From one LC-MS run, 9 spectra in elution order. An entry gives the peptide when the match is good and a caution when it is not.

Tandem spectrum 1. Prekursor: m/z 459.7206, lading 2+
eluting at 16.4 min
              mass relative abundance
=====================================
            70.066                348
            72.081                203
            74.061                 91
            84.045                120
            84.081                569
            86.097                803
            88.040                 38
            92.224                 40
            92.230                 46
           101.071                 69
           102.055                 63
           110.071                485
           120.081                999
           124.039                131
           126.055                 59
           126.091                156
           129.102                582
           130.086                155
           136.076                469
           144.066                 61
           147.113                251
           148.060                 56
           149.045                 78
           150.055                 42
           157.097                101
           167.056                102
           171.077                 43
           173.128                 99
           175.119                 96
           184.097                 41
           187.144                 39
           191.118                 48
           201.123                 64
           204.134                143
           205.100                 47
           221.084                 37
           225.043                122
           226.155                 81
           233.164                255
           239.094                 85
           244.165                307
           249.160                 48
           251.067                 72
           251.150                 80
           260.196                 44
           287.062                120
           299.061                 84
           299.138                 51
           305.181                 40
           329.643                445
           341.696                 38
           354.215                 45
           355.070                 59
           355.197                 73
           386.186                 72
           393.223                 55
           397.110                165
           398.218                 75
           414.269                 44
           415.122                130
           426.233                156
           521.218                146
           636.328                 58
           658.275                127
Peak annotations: 147.113 = y1+; 244.165 = y2+; 521.218 = y4+; 658.275 = y5+; 329.643 = y5++; 386.186 = y6++; 398.218 = b3+; 129.102 = y1-H2O+; 130.086 = y1-NH3+; 226.155 = y2-H2O+; 354.215 = y3-H2O+; 355.197 = y3-NH3+; 233.164 = a2+; 251.150 = internal LH; 287.062 = internal HC[+45.9877]; 415.122 = internal HC[+45.9877]Q; 70.066 = imm(P); 84.045 = imm(Q-NH3); 84.081 = imm(K-NH3); 86.097 = imm(L/I); 101.071 = imm(Q); 110.071 = imm(H); 120.081 = imm(F)
Suggested sequence: FLHC[+45.9877]QPK (confidence 0.85) or anything else (confidence 0.15)
Organism: Drosophila melanogaster

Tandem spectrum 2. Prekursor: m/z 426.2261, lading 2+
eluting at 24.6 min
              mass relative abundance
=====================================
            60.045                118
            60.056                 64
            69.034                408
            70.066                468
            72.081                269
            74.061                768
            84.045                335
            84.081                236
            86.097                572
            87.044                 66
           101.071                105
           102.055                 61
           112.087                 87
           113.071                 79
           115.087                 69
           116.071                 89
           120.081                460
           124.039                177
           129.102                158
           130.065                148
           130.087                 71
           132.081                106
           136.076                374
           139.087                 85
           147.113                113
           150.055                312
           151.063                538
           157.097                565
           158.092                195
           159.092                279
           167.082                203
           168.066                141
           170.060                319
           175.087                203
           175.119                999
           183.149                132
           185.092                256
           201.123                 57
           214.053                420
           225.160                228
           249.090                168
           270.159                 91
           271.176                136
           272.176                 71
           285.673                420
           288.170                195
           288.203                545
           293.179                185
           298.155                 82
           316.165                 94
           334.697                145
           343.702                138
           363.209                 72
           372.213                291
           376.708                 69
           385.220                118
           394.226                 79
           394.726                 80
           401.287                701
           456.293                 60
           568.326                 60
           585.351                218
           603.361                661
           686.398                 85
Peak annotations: no ion series assigned
Suggested sequence: unknown

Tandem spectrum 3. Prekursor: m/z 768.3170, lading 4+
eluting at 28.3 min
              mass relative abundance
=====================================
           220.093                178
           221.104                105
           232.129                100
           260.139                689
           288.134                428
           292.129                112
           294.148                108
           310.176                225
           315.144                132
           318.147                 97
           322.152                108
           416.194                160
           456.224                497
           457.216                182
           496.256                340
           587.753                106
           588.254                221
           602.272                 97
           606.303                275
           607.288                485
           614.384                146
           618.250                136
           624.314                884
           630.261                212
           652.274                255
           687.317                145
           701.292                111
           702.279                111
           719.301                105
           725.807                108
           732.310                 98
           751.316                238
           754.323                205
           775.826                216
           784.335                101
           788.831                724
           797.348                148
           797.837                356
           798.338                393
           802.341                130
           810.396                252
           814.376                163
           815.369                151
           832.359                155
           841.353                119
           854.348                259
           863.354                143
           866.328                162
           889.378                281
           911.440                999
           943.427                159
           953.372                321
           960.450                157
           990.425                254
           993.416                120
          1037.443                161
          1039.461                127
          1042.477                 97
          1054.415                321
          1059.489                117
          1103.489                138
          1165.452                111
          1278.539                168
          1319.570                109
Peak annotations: 294.148 = y2+; 457.216 = y3+; 588.254 = y4+; 751.316 = y5+; 866.328 = y6+; 953.372 = y7+; 1054.415 = y8+; 322.152 = b3+; 1037.443 = b9+; 587.753 = b10++; 652.274 = b11++; 725.807 = b12++; 754.323 = b13++; 797.837 = b14++; 863.354 = b15++; 630.261 = b16+++; 687.317 = y5-CH4SO+; 802.341 = y6-CH4SO+; 889.378 = y7-CH4SO+; 990.425 = y8-CH4SO+; 1165.452 = y9-NH3+; 221.104 = b4-H2O++; 788.831 = b14-H2O++; 854.348 = b15-H2O++; 292.129 = internal FGS; 798.338 = b14++ iso1
Suggested sequence: (+26.02)-THGHGQTYEHEFGSMYQTSDYMYM(+15.99)K (confidence 0.35) or anything else (confidence 0.65)

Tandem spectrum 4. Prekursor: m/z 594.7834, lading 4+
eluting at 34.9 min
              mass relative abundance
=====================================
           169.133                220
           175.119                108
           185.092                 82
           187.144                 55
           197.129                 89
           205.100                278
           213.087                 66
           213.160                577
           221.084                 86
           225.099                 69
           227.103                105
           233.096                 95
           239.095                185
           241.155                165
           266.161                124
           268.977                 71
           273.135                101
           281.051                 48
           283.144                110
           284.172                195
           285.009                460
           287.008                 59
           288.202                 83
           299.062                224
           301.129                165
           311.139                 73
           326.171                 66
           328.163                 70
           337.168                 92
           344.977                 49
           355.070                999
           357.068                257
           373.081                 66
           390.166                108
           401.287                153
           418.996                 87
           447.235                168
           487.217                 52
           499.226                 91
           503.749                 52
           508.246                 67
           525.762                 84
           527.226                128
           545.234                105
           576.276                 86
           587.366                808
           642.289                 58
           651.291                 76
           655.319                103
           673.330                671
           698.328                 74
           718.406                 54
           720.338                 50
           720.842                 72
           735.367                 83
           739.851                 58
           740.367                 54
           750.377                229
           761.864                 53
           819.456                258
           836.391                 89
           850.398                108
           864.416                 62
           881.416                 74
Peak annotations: 284.172 = y2+; 447.235 = y3+; 576.276 = y4+; 673.330 = y5+; 337.168 = y5++; 836.391 = y6+; 241.155 = b2+; 525.762 = b8++; 720.338 = b11++; 698.328 = b16+++; 266.161 = y2-H2O+; 655.319 = y5-H2O+; 328.163 = y5-H2O++; 761.864 = b12-H2O++; 213.160 = a2+; 390.166 = internal LM(+15.99)E; 527.226 = internal HLM(+15.99)E; 720.842 = b11++ iso1
Suggested sequence: (+26.02)-TIVSHYWHLM(+15.99)ETYPEYHK (confidence 0.35) or anything else (confidence 0.65)

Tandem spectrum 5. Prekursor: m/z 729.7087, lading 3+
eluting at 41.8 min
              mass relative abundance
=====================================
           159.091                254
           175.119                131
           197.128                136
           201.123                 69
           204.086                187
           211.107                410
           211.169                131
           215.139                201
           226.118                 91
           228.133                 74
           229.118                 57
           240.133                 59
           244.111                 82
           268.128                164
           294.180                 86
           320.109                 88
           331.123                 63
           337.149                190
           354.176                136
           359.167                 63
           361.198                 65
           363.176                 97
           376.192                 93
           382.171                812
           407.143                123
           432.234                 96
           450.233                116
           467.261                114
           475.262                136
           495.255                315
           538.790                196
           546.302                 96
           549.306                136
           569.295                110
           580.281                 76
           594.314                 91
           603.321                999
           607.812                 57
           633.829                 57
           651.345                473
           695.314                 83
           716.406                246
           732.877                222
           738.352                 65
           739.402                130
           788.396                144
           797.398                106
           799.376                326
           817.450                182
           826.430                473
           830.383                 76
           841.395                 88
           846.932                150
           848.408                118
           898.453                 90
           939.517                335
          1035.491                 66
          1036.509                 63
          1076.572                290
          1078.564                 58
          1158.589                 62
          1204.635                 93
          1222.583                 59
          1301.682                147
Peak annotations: 175.119 = y1+; 361.198 = y2+; 432.234 = y3+; 569.295 = y4+; 739.402 = y6+; 826.430 = y7+; 939.517 = y8+; 1076.572 = y9+; 538.790 = y9++; 1204.635 = y10+; 1301.682 = y11+; 651.345 = y11++; 732.877 = y12++; 797.398 = y13++; 846.932 = y14++; 211.107 = b2+; 268.128 = b3+; 382.171 = b4+; 495.255 = b5+; 788.396 = y13-H2O++; 240.133 = a3+; 354.176 = a4+; 467.261 = a5+; 201.123 = internal LS; 226.118 = internal PQ; 228.133 = internal NL; 229.118 = internal VE; 363.176 = internal PQH; 159.091 = imm(W)
Suggested sequence: LN(-17.03)GNLVEYPQHLSGLHAWR (confidence 0.50) or LNGN(-17.03)LVEYPQHLSGLHAWR (confidence 0.20) or anything else (confidence 0.30)
Localization is not certain.

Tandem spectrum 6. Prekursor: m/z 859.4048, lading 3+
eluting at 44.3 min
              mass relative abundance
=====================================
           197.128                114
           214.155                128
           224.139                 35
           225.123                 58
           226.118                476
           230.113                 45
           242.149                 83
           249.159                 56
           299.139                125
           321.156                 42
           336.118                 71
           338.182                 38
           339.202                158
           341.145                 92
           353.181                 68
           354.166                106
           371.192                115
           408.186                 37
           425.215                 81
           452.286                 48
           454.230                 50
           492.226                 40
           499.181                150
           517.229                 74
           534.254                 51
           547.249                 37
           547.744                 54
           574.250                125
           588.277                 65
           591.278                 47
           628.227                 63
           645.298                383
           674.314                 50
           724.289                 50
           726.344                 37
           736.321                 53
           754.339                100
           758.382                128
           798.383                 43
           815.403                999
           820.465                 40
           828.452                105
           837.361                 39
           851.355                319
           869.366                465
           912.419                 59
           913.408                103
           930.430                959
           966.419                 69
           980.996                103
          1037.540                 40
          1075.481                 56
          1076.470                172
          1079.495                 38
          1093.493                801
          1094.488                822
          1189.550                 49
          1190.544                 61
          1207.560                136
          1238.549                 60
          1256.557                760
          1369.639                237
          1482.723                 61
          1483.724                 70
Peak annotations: 338.182 = y2+; 425.215 = y3+; 588.277 = y4+; 645.298 = y5+; 758.382 = y6+; 815.403 = y7+; 930.430 = y8+; 1093.493 = y9+; 547.249 = y9++; 1256.557 = y10+; 1369.639 = y11+; 1482.723 = y12+; 242.149 = b2+; 371.192 = b3+; 534.254 = b4+; 591.278 = b5+; 754.339 = b6+; 869.366 = b7+; 966.419 = b8+; 1207.560 = b10+; 321.156 = y2-NH3+; 408.186 = y3-NH3+; 798.383 = y7-NH3+; 912.419 = y8-H2O+; 913.408 = y8-NH3+; 1075.481 = y9-H2O+; 1238.549 = y10-H2O+; 224.139 = b2-H2O+; 225.123 = b2-NH3+; 353.181 = b3-H2O+; 354.166 = b3-NH3+; 517.229 = b4-NH3+; 574.250 = b5-NH3+; 851.355 = b7-H2O+; 1076.470 = b9-H2O+; 1189.550 = b10-H2O+; 1190.544 = b10-NH3+; 214.155 = a2+; 726.344 = a6+; 226.118 = internal PQ; 336.118 = internal GYD; 339.202 = internal PQL; 341.145 = internal DPQ; 452.286 = internal PQLI; 454.230 = internal DPQL; 499.181 = internal YGYD; 1094.488 = y9+ iso1; 1483.724 = y12+ iso1
Suggested sequence: QIEYGYDPQLIYYN(+0.98)GIGYSYR (confidence 0.99)
Mods: deamidation on N14 | Theoretical neutral mass: 2575.1907 Da | Mass error: +0.7 ppm | Bonds covered: 18 of 20 | Organism: Drosophila melanogaster | Order taken from the database: Q1-I2, Y20-R21

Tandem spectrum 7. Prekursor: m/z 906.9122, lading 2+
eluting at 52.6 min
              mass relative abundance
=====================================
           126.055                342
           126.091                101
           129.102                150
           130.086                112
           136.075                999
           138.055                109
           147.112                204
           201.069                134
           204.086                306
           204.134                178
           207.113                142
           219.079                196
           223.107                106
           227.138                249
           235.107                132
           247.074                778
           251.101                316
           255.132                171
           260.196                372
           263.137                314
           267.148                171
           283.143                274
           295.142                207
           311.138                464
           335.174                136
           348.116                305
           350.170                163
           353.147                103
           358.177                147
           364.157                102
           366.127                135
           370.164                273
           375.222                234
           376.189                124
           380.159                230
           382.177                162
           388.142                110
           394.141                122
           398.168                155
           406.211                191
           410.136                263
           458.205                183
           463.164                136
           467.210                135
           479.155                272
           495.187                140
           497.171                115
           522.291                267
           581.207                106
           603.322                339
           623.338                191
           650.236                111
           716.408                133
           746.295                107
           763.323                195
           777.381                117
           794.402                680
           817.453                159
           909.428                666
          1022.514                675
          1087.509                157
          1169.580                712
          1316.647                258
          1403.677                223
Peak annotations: 147.112 = y1+; 260.196 = y2+; 375.222 = y3+; 522.291 = y4+; 623.338 = y5+; 794.402 = y7+; 909.428 = y8+; 1022.514 = y9+; 1169.580 = y10+; 1316.647 = y11+; 1403.677 = y12+; 247.074 = b2+; 410.136 = b3+; 497.171 = b4+; 129.102 = y1-H2O+; 130.086 = y1-NH3+; 777.381 = y7-NH3+; 479.155 = b4-H2O+; 219.079 = a2+; 207.113 = internal SF-CO; 223.107 = internal YS-CO; 235.107 = internal SF; 251.101 = internal YS; 267.148 = internal FF-CO; 295.142 = internal FF; 348.116 = internal DYS-H2O; 366.127 = internal DYS; 380.159 = internal YSF-H2O; 382.177 = internal SFF; 388.142 = internal DGNT; 398.168 = internal YSF; 136.075 = imm(Y)
Suggested sequence: MDYSFFLDGNTFDLK (confidence 0.99)
Mods: none | Theoretical neutral mass: 1811.8076 Da | Mass error: +1.2 ppm | Bonds covered: 12 of 14 | Organism: Drosophila melanogaster | Order taken from the database: M1-D2, G9-N10

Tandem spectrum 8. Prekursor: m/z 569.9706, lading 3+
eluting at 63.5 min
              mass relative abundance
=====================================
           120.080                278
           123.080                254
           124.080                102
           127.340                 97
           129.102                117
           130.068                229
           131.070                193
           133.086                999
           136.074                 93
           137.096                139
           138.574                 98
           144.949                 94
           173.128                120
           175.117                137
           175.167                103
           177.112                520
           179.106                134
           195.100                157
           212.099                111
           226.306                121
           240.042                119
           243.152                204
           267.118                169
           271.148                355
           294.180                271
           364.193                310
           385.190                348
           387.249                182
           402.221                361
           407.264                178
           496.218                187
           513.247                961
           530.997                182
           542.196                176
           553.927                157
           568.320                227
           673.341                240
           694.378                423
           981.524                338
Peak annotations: 294.180 = y2+; 407.264 = y3+; 694.378 = y6+; 981.524 = y9+; 271.148 = b2+; 385.190 = b3+; 513.247 = b4+; 129.102 = y1-H2O+; 496.218 = b4-NH3+; 130.068 = a1+; 243.152 = a2+; 120.080 = imm(F)
Suggested sequence: (+26.02)-MLNQITSSLADTLFK (confidence 0.80) or anything else (confidence 0.20)

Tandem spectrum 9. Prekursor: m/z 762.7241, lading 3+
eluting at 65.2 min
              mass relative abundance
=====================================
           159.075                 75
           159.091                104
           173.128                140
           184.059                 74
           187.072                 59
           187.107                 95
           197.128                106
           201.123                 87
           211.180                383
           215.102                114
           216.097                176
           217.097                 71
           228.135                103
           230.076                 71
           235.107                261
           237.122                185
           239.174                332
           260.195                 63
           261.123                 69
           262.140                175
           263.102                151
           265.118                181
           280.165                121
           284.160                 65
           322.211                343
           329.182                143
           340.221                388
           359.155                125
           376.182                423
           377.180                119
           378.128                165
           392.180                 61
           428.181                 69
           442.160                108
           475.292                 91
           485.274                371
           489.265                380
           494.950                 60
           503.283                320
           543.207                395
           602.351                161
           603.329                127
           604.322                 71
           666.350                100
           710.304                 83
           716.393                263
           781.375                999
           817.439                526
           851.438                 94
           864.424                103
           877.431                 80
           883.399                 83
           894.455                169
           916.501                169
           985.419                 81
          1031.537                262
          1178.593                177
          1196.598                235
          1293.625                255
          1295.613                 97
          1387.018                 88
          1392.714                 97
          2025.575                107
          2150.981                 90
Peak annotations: 262.140 = y2+; 376.182 = y3+; 489.265 = y4+; 602.351 = y5+; 716.393 = y6+; 817.439 = y7+; 916.501 = y8+; 1031.537 = y9+; 1178.593 = y10+; 1293.625 = y11+; 1392.714 = y12+; 239.174 = b2+; 340.221 = b3+; 503.283 = b4+; 666.350 = b5+; 781.375 = b6+; 894.455 = b7+; 359.155 = y3-NH3+; 322.211 = b3-H2O+; 485.274 = b4-H2O+; 211.180 = a2+; 475.292 = a4+; 173.128 = internal VT-CO; 187.107 = internal VD-CO; 201.123 = internal VT; 215.102 = internal VD; 216.097 = internal TN; 228.135 = internal NL; 230.076 = internal ND; 235.107 = internal DF-CO; 237.122 = internal TY-CO; 263.102 = internal DF; 265.118 = internal TY; 329.182 = internal TNL; 378.128 = internal DFD; 392.180 = internal YDI; 428.181 = internal TYY; 442.160 = internal YYD; 543.207 = internal TYYD
Suggested sequence: (+26.02)-LVTYYDIVDFDVTNLLNDK (confidence 0.90)
Mods: an acetaldehyde adduct on the N-terminus | Theoretical neutral mass: 2285.1467 Da | Mass error: +1.6 ppm | Bonds covered: 16 of 18 | Organism: Drosophila melanogaster | Order taken from the database: L1-V2, D18-K19

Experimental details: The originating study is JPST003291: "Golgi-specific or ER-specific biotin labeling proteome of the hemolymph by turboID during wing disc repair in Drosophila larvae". Sample from Drosophila melanogaster. Sample details: material: larval hemolymph; genotype: fat body Mgat2-V5-TurboID (Golgi-targeted); treatment: wing disc ablation. Proteins were proteolysed with trypsin. Which instrument and fragmentation? Q Exactive and HCD.